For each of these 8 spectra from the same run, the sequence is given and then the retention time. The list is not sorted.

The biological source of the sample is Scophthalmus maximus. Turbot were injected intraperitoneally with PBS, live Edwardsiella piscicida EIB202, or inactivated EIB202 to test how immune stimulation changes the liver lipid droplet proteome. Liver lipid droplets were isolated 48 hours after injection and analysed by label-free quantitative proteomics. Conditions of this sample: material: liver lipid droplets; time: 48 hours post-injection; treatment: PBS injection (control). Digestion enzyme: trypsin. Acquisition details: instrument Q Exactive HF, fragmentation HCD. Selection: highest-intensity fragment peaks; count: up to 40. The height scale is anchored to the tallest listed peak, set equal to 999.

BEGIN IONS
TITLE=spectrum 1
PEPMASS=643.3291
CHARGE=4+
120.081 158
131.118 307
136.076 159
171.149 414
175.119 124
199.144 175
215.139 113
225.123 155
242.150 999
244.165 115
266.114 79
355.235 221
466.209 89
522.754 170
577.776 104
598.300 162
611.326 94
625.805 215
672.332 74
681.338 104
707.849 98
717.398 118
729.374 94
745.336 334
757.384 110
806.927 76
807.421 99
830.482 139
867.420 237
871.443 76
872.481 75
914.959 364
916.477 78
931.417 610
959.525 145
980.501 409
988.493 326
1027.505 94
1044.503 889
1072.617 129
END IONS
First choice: VVEGPLFSEVVAHYQHFQQTVR
Certainty: probable
Ions assigned: 175.119 is y1 | 672.332 is y10++ | 707.849 is y11++ | 757.384 is y12++ | 806.927 is y13++ | 871.443 is y14++ | 914.959 is y15++ | 988.493 is y16++ | 729.374 is y18+++ | 199.144 is b2 | 598.300 is b16+++ | 171.149 is a2 | 120.081 is immonium F | 136.076 is immonium Y
Likely interfering peptide: LQLWM[Oxidation]YLM[Oxidation]R [z=2] - 242.150 is b2 | 355.235 is b3 | 745.336 is y5 | 931.417 is y6 | 1044.503 is y7
Recorded at 59.1 min

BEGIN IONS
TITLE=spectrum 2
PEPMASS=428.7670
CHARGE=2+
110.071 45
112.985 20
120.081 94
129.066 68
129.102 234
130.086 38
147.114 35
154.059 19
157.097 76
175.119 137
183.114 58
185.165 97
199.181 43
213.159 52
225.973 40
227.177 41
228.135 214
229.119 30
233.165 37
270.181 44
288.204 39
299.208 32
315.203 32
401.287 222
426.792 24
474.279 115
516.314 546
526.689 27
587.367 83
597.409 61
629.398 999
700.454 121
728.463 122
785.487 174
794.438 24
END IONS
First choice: AGVLDLLR
Certainty: confident
Ions assigned: 175.119 is y1 | 288.204 is y2 | 401.287 is y3 | 516.314 is y4 | 629.398 is y5 | 315.203 is y5++ | 728.463 is y6 | 785.487 is y7 | 129.066 is b2 | 228.135 is b3 | 129.102 is internal-GV-CO | 157.097 is internal-GV | 185.165 is internal-VL-CO | 199.181 is internal-LL-CO | 213.159 is internal-VL | 227.177 is internal-LL | 229.119 is internal-LD | 270.181 is internal-GVL
Recorded at 57.8 min

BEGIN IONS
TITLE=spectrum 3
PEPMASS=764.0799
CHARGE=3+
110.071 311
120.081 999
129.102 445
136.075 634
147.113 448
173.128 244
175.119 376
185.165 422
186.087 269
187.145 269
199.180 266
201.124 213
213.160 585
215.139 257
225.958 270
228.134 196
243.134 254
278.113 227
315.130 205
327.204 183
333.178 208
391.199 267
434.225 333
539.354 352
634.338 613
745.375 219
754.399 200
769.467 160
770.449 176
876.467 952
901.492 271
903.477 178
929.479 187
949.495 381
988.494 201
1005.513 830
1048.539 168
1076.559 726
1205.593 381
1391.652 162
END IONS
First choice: VLVNIFTIGQEAELETVTGEK
Certainty: confident
Ions assigned: 147.113 is y1 | 333.178 is y3 | 434.225 is y4 | 634.338 is y6 | 876.467 is y8 | 1005.513 is y9 | 1076.559 is y10 | 1205.593 is y11 | 213.160 is b2 | 539.354 is b5 | 129.102 is y1-H2O | 745.375 is y7-H2O | 988.494 is y9-NH3 | 769.467 is b7-H2O | 770.449 is b7-NH3 | 185.165 is a2 | 173.128 is internal-TV-CO | 186.087 is internal-GQ | 187.145 is internal-TI-CO | 201.124 is internal-TV | 215.139 is internal-TI | 228.134 is internal-NI | 243.134 is internal-EL | 315.130 is internal-GQE | 327.204 is internal-LVN | 120.081 is immonium F
Recorded at 79.1 min

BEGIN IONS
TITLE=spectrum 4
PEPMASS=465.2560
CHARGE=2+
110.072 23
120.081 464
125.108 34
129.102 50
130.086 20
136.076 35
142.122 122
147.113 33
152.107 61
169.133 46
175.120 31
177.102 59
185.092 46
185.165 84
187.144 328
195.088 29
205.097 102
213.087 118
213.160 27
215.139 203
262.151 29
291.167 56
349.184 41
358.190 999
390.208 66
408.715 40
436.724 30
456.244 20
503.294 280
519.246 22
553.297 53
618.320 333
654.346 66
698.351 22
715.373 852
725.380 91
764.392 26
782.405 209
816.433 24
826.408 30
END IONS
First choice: LTPDLQSR
Certainty: confident
Ions assigned: 175.120 is y1 | 262.151 is y2 | 390.208 is y3 | 503.294 is y4 | 618.320 is y5 | 715.373 is y6 | 358.190 is y6++ | 408.715 is y7++ | 215.139 is b2 | 698.351 is y6-NH3 | 349.184 is y6-H2O++ | 187.144 is a2 | 185.092 is internal-PD-CO | 213.087 is internal-PD
Likely interfering peptide: FGATYVGSK [z=2] - 147.113 is y1 | 205.097 is b2 | 291.167 is y3 | 553.297 is y5 | 654.346 is y6 | 725.380 is y7 | 782.405 is y8
Recorded at 12.3 min

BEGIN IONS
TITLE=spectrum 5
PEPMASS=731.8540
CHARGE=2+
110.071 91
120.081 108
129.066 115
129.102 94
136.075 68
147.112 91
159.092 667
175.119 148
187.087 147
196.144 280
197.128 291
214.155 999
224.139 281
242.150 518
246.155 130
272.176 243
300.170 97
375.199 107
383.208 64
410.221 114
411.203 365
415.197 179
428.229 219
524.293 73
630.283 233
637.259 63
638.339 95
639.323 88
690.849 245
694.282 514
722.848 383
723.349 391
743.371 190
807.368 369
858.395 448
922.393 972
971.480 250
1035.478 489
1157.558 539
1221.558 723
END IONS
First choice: QIWIDLGM[Oxidation]DEAR
Certainty: confident
Ions assigned: 175.119 is y1 | 246.155 is y2 | 375.199 is y3 | 637.259 is y5 | 694.282 is y6 | 807.368 is y7 | 922.393 is y8 | 1035.478 is y9 | 1221.558 is y10 | 242.150 is b2 | 428.229 is b3 | 630.283 is y6-CH4SO | 743.371 is y7-CH4SO | 858.395 is y8-CH4SO | 971.480 is y9-CH4SO | 1157.558 is y10-CH4SO | 224.139 is b2-H2O | 410.221 is b3-H2O | 411.203 is b3-NH3 | 214.155 is a2 | 722.848 is prec-H2O++ | 272.176 is internal-IW-CO | 300.170 is internal-IW | 415.197 is internal-WID | 159.092 is immonium W | 723.349 is prec-H2O++ M+1
Recorded at 50.0 min

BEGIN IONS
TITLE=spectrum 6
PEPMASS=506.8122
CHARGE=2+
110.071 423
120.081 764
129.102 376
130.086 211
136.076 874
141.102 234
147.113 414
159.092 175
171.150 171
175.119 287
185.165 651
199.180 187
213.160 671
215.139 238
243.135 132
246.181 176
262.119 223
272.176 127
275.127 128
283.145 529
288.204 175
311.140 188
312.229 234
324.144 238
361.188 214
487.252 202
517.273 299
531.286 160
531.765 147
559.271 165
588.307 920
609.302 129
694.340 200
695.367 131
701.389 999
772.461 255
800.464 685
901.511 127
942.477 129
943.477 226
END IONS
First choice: LVVLASASPR
Certainty: confident
Ions assigned: 175.119 is y1 | 517.273 is y5 | 588.307 is y6 | 701.389 is y7 | 800.464 is y8 | 213.160 is b2 | 312.229 is b3 | 185.165 is a2
Recorded at 26.2 min

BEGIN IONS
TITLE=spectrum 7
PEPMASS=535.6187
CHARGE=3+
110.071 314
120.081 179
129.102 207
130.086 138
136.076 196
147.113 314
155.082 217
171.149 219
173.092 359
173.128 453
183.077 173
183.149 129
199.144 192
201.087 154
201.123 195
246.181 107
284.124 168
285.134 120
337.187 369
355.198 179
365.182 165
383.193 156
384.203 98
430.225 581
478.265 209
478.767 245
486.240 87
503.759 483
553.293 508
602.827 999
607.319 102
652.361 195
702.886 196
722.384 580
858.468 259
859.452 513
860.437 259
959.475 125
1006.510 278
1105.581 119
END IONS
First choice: EATVVVFHGAQGYVK
Certainty: confident
Ions assigned: 147.113 is y1 | 246.181 is y2 | 722.384 is y7 | 430.225 is y8++ | 1006.510 is y9 | 503.759 is y9++ | 1105.581 is y10 | 553.293 is y10++ | 602.827 is y11++ | 652.361 is y12++ | 702.886 is y13++ | 201.087 is b2 | 129.102 is y1-H2O | 130.086 is y1-NH3 | 183.077 is b2-H2O | 284.124 is b3-H2O | 383.193 is b4-H2O | 173.092 is a2 | 171.149 is internal-VV-CO | 173.128 is internal-TV-CO | 199.144 is internal-VV | 201.123 is internal-TV | 285.134 is internal-FH | 384.203 is internal-VFH | 110.071 is immonium H | 120.081 is immonium F | 136.076 is immonium Y
Recorded at 29.2 min

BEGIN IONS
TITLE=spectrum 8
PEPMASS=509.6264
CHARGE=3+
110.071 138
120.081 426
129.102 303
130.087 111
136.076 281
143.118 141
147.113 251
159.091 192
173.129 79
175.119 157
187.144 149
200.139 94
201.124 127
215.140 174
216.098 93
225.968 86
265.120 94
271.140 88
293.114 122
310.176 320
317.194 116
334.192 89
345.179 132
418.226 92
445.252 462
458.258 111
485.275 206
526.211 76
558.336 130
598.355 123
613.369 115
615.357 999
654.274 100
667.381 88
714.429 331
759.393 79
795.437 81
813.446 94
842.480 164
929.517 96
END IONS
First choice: LTGVNISQVGIQAAR
Certainty: confident
Ions assigned: 175.119 is y1 | 317.194 is y3 | 445.252 is y4 | 558.336 is y5 | 615.357 is y6 | 714.429 is y7 | 842.480 is y8 | 929.517 is y9 | 215.140 is b2 | 485.275 is b5 | 598.355 is b6 | 813.446 is b8 | 667.381 is b7-H2O | 795.437 is b8-H2O | 187.144 is a2 | 173.129 is internal-IS-CO | 201.124 is internal-IS | 216.098 is internal-SQ | 271.140 is internal-GVN
Recorded at 41.0 min